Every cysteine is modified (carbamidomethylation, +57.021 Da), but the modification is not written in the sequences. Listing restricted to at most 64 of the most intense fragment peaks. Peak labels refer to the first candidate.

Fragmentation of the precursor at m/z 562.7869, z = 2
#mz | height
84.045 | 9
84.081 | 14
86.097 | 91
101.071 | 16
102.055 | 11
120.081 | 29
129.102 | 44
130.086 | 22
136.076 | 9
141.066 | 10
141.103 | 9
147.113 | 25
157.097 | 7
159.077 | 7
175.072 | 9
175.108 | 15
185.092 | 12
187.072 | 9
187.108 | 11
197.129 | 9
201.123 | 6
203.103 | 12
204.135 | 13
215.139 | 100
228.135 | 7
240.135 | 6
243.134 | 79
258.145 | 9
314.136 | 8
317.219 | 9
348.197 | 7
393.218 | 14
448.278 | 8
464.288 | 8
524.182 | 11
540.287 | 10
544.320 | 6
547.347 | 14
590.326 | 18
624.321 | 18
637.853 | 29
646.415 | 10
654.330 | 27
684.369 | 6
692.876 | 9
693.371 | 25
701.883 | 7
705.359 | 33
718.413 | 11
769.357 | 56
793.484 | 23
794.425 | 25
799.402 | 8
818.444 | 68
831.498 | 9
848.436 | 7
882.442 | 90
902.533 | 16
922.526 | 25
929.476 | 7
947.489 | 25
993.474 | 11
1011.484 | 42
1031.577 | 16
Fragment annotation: 84.045 immonium E-H2O; 84.081 immonium K-NH3; 86.097 immonium L/I; 102.055 immonium E; 120.081 immonium F; 129.102 y1-H2O; 130.086 y1-NH3; 147.113 y1; 215.139 a2; 243.134 b2; 393.218 y3; 524.182 internal DNFM[+15.9949]; 540.287 y4; 590.326 y5-CH4SO; 654.330 y5; 705.359 y6-CH4SO; 769.357 y6; 818.444 y7-CH4SO; 882.442 y7; 947.489 y8-CH4SO; 993.474 y8-H2O; 1011.484 y8
Call: IEIDNFM[+15.9949]VK
Certainty: very strong
PTMs: oxidation on M7; Error: +0.8 ppm; Matched intensity: 63%; Observed mass: 1123.559 Da; Order taken from the database: M7-V8

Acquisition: Sampled organism(s): Borreliella burgdorferi.